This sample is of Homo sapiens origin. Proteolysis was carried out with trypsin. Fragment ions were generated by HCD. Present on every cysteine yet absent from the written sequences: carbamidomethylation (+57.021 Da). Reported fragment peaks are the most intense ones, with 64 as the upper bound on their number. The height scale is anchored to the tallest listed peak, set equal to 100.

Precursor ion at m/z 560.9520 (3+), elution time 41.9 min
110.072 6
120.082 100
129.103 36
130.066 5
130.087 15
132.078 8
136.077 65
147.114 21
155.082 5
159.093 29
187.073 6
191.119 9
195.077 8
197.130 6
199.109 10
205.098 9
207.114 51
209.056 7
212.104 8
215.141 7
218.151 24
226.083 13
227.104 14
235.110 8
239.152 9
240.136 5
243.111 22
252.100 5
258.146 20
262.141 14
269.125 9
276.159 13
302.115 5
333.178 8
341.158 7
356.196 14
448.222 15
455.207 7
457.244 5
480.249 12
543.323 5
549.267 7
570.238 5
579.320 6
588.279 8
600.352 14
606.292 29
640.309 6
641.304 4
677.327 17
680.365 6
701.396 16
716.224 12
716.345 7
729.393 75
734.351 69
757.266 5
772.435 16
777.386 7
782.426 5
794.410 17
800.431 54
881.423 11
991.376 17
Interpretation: VRVSTGEAFGAGTWDK
Confidence in the match: 99%
Next best: none
Chemical formula: C74H113N21O24; Monoisotopic mass: 1679.8267 Da; Error: +4.4 ppm; Intensity explained: 57%; Cleavages seen: 11 of 15; Measured neutral mass: 1679.834 Da; Order not shown by the fragments: V1-T5
Assigned peaks: 120.082 imm F; 729.393 b7; 734.351 y7; 800.431 b8; 129.103 y1-H2O; 606.292 y5; 159.093 imm W; 147.114 y1; 677.327 y6; 772.435 a8; 701.396 a7; 130.087 y1-NH3; 448.222 y3; 262.141 y2; 600.352 b6; 356.196 b7-H2O(2+); 881.423 y8; 239.152 b2-NH3; 205.098 int. FG; 588.279 y5-H2O; 549.267 y4; 716.345 y7-H2O; 187.073 int. GE; 782.426 b8-H2O; 543.323 b5; 302.115 int. WD